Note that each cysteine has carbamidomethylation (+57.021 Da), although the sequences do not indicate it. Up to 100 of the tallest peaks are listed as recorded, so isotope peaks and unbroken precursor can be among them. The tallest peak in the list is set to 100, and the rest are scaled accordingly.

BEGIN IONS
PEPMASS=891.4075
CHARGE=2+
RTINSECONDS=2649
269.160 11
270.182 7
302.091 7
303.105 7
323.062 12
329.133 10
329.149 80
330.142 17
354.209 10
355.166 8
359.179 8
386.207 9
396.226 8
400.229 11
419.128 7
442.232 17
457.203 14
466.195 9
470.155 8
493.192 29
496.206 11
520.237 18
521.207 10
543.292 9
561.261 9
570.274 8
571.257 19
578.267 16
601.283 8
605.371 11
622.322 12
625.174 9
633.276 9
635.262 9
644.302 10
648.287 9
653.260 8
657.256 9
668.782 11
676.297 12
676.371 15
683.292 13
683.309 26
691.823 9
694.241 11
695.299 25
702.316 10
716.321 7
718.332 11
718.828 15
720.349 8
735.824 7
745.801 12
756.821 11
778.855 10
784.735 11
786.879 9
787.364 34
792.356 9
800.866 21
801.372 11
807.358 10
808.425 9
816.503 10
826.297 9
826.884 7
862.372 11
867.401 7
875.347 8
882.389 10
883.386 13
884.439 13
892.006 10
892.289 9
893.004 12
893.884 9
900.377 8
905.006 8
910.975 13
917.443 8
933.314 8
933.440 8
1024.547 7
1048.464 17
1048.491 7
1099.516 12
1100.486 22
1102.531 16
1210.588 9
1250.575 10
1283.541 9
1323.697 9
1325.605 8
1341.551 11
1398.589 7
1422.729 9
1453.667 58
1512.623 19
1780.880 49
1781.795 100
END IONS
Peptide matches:
* GIVDGEYDHLPEGAFY	0.99
Mods: none
Elemental formula: C82H112N18O27
Calculated monoisotopic mass: 1780.7944 Da
Precursor error: +3.4 ppm
Matched intensity: 26%
Cleavages seen: 9 of 15
Source protein: ATP synthase subunit beta (atpD, Q9A2V9)
Precursor neutral mass: 1780.800 Da
Cleavage: one end was not made by the enzyme
Peak identities:
| m/z | ion |
|---|---|
| 270.18 | b3 |
| 329.15 | y2 |
| 442.23 | b5 |
| 457.20 | y4 |
| 683.31 | y6 |
| 691.82 | b13^2 |
| 716.32 | b7-H2O |
| 718.33 | b14-H2O^2 |
| 718.83 | b14-H2O^2 M+1 |
| 756.82 | y13^2 |
| 800.87 | b15^2 |
| 801.37 | b15^2 M+1 |
| 882.39 | p-H2O^2 |
| 933.44 | y8 |
| 1048.46 | y9 |
| 1099.52 | b10 |
| 1325.61 | b12 |
| 1453.67 | b14 |
| 1512.62 | y13 |

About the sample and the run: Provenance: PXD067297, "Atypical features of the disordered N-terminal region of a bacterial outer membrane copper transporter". This sample is of Caulobacter vibrioides NA1000 origin. The sample: strain: NA1000; medium: PYE. The protease here was trypsin. Which instrument? timsTOF Pro.